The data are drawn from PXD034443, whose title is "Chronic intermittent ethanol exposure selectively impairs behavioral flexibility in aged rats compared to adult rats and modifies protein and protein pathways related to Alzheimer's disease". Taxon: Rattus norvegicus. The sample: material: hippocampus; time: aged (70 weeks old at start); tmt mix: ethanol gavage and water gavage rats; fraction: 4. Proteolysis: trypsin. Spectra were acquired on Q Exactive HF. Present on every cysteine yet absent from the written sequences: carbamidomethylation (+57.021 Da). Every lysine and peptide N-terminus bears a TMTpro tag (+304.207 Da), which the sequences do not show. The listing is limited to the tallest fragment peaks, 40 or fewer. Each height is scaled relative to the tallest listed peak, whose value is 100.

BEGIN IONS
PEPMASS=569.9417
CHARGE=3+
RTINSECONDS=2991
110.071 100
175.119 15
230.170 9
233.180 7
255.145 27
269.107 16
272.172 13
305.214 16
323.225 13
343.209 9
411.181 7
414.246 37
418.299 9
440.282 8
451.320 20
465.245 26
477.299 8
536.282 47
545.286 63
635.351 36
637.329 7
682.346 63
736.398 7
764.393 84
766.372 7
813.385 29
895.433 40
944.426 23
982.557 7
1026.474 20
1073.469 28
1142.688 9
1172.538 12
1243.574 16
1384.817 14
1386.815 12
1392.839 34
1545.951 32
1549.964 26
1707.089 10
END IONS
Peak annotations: 110.071 [H immonium] | 175.119 [y1] | 255.145 [y2-17] | 269.107 [internal-MH] | 272.172 [y2] | 305.214 [tag ion] | 343.209 [y3] | 411.181 [internal-HMAA] | 414.246 [y4] | 465.245 [b1] | 536.282 [b2] | 545.286 [y5] | 635.351 [b3] | 682.346 [y6] | 736.398 [a4] | 764.393 [b4] | 813.385 [y7] | 895.433 [b5] | 944.426 [y8] | 1026.474 [b6] | 1073.469 [y9] | 1172.538 [y10] | 1243.574 [y11]
Candidates, best first:
- CAVEMMHMAAPR (very high)
Mods: only the fixed ones
Elemental formula: C64[13C]7H119N19[15N]2O19S4
Share of listed intensity explained: 76%
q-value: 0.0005
Source protein: NADH dehydrogenase [ubiquinone] iron-sulfur protein 7, mitochondrial (Ndufs7, F7ELE5)
Organism: Rattus norvegicus
Residues whose order the peaks leave open: none